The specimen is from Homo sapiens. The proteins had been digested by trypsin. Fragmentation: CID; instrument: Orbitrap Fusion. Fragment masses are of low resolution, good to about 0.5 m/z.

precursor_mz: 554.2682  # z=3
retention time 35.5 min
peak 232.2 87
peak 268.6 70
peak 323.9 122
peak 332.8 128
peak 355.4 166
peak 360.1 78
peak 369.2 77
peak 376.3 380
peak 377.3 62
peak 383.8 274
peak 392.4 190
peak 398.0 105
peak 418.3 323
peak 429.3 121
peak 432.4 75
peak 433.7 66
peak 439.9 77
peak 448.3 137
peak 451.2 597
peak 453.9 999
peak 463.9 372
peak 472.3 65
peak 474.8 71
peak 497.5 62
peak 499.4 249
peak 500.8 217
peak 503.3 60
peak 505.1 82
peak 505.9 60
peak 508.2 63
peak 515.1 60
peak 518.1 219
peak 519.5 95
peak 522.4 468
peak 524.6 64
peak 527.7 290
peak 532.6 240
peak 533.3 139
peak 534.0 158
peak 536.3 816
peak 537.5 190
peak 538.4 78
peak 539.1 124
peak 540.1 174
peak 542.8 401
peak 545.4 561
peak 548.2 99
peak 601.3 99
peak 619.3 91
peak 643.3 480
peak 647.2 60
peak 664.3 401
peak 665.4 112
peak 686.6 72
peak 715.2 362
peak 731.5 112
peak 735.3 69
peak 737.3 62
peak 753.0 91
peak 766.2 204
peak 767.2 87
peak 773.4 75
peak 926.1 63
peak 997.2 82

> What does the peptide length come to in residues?
Peptide length = 9 residues.

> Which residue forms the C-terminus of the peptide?
Residue: lysine (K).

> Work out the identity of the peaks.
y1 +K[TMT6plex] at 376.3; y2 +C[Carbamidomethyl] at 536.3; y2^2 at 268.6; y3 +Q at 664.3; y3^2 at 332.8; y4 +A at 735.3; y5^2 +C[Carbamidomethyl] at 448.3; b3 +[TMT6plex]-EPY at 619.3; b4 +M[Oxidation] at 766.2; b4^2 at 383.8; b5^2 +C[Carbamidomethyl] at 463.9; b6^2 +A at 499.4; b8^2 +QC[Carbamidomethyl] at 643.3; y3-NH3 at 647.2; b3-H2O at 601.3; y1 13C at 377.3; y2 13C at 537.5; y3 13C at 665.4; b4 13C at 767.2

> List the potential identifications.
[TMT6plex]-EPYM[Oxidation]C[Carbamidomethyl]AQC[Carbamidomethyl]K[TMT6plex], probability 0.99

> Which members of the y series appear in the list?
y1, y2, y3, y4 and y5.